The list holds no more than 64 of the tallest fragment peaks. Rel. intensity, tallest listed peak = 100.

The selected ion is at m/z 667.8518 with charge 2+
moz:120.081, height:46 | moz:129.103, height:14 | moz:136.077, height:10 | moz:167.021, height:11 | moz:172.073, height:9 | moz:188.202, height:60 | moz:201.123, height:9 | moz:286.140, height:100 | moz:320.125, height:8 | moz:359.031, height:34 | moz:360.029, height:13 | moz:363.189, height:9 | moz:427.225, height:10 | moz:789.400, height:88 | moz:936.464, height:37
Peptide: GDLLFPSIESEK (probable)
Molecular formula: C60H95N13O21; Calculated monoisotopic mass: 1333.6765 Da; Error: +9.4 ppm; Observed mass: 1333.689 Da
Matched peaks: 363.189 y3, 789.400 y7, 936.464 y8, 286.140 b3, 129.103 y1-H2O, 201.123 int(SI), 120.081 imm(F)

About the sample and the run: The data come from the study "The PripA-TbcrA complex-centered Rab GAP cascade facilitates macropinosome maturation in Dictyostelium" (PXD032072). The sample material stems from Dictyostelium discoideum. Proteolytic enzyme: trypsin. The measurements used Q Exactive as the mass spectrometer and HCD for fragmentation.